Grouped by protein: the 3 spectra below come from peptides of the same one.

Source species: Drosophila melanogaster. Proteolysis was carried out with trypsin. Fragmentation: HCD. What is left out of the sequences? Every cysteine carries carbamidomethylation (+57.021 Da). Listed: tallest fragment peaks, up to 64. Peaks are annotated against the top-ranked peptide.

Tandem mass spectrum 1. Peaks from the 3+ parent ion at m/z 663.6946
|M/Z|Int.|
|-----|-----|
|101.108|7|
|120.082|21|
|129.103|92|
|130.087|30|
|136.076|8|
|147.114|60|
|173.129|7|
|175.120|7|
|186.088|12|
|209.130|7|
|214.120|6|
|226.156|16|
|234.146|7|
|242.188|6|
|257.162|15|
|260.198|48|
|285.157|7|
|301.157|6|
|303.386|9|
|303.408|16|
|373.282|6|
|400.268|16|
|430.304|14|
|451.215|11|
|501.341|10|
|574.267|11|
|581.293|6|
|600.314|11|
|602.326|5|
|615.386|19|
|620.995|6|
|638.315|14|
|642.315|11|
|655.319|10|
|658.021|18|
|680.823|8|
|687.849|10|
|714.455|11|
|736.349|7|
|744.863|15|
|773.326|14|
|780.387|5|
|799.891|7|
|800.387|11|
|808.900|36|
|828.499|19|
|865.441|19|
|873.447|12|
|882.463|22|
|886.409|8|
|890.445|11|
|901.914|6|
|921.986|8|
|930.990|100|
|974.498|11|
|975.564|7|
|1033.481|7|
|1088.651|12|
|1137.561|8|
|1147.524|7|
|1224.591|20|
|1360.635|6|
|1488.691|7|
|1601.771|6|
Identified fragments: y1 +K = 147.114, y2 +I = 260.198, y3 +I = 373.282, y4 +G = 430.304, y5 +A = 501.341, y6 +N = 615.386, y7 +V = 714.455, y8 +N = 828.499, y9 +F = 975.564, y10 +L = 1088.651, y16²⁺ = 882.463, y17²⁺ +P = 930.990, y17³⁺ = 620.995, b2 +KP = 226.156, b8²⁺ = 451.215, b10²⁺ +LF = 581.293, b11²⁺ +N = 638.315, b12²⁺ +V = 687.849, b13²⁺ +N = 744.863, b14²⁺ +A = 780.387, b15²⁺ +G = 808.900, b16²⁺ +I = 865.441, b17²⁺ +I = 921.986, y1-H2O = 129.103, y1-NH3 = 130.087, y2-H2O = 242.188, b2-NH3 = 209.130, b15-H2O²⁺ = 799.891, b15-NH3²⁺ = 800.387, a1 = 101.108, p-NH3³⁺ = 658.021, internal NV = 214.120, immonium F = 120.082
Call: KPGMTRDDLFNVNAGIIK
Estimated confidence: 99%
Probably mixed in: AGGVVEAAISYTGDVSDPKR, 3+, precursor 664.67. Ions: y1 = 175.120, b3 = 186.088, b4 = 285.157, y3 = 400.268, y5 = 602.326, y8 = 873.447, y9 = 974.498, y10 = 1137.561, y11 = 1224.591

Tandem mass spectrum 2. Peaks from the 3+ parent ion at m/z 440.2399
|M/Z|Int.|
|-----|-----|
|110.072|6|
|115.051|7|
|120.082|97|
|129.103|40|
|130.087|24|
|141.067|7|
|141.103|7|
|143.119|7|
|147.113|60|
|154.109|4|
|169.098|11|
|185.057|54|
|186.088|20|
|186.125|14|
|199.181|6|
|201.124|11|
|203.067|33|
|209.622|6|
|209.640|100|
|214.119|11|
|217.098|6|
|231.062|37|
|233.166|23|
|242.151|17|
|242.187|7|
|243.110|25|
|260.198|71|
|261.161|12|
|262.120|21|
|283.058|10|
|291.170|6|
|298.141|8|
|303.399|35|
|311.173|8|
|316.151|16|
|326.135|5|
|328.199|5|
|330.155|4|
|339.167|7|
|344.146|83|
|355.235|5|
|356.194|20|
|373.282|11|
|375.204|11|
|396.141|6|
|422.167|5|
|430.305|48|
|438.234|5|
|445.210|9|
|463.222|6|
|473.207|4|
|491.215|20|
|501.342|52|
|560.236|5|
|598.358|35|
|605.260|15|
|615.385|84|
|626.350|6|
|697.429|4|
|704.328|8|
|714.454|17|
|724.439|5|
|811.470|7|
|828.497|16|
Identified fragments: y1 +K = 147.113, y2 +I = 260.198, y3 +I = 373.282, y4 +G = 430.305, y5 +A = 501.342, y6 +N = 615.385, y7 +V = 714.454, y8 +N = 828.497, b2 +DD = 231.062, b3 +L = 344.146, b4 +F = 491.215, b5 +N = 605.260, b6 +V = 704.328, y1-H2O = 129.103, y1-NH3 = 130.087, y2-H2O = 242.187, y6-NH3 = 598.358, y7-NH3 = 697.429, y8-NH3 = 811.470, b3-H2O = 326.135, b4-H2O = 473.207, a2 = 203.067, a3 = 316.151, a4 = 463.222, internal NA = 186.088, internal NV-CO = 186.125, internal NV = 214.119, internal LF-CO = 233.166, internal AGI = 242.151, internal NAG = 243.110, internal LF = 261.161, internal FN = 262.120, internal AGII = 355.235, internal NAGI = 356.194, internal LFN = 375.204, immonium F = 120.082
Call: DDLFNVNAGIIK
Estimated confidence: 99%

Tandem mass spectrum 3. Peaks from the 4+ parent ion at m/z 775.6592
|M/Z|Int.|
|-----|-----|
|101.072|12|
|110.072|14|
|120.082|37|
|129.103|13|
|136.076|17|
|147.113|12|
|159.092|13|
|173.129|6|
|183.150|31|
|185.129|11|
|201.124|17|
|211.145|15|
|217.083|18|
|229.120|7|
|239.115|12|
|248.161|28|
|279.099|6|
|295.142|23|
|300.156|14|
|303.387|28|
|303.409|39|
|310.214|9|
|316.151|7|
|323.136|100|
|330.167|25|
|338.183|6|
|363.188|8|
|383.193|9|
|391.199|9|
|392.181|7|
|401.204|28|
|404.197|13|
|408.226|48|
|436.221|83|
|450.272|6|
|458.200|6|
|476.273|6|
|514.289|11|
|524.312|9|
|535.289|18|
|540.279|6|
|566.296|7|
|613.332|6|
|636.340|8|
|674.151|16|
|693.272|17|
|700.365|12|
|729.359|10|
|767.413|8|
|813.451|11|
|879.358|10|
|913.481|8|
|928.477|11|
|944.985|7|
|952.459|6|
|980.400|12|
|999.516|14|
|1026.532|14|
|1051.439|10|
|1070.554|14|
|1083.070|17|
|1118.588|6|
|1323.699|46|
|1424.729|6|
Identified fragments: y1 +K = 147.113, y2 +T = 248.161, y3 +D = 363.188, y4 +I = 476.273, y5 +H = 613.332, y6 +S = 700.365, y7 +L = 813.451, y8 +D = 928.477, y9 +A = 999.516, y10 +A = 1070.554, y13 +PGV = 1323.699, y19²⁺ = 1026.532, y20²⁺ +L = 1083.070, y21²⁺ +A = 1118.588, b3 +(pyro)-QNP = 323.136, b4 +L = 436.221, b5 +V = 535.289, b6 +T = 636.340, y1-H2O = 129.103, a3 = 295.142, a4 = 408.226, internal VT-CO = 173.129, internal PL-CO = 183.150, internal LA = 185.129, internal VT = 201.124, internal PL = 211.145, internal TD = 217.083, internal DL = 229.120, internal HT = 239.115, internal YD = 279.099, internal DLA = 300.156, internal PLV = 310.214, internal VTD = 316.151, internal TDL = 330.167, internal VHT = 338.183, internal LYD = 392.181, internal TDLA = 401.204, immonium Q = 101.072, immonium H = 110.072, immonium Y = 136.076
Call: (pyro)-QNPLVTDLALYDIVHTPGVAADLSHIDTK
Estimated confidence: 99%

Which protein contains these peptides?
Malate dehydrogenase, mitochondrial (Mdh2, Q9VEB1).

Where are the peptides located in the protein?
QNPLVTDLALYDIVHTPGVAADLSHIDTK (46-74), KPGMTRDDLFNVNAGIIK (105-122), DDLFNVNAGIIK (111-122).

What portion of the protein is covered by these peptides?
Of 336 residues, they cover 47 (14%).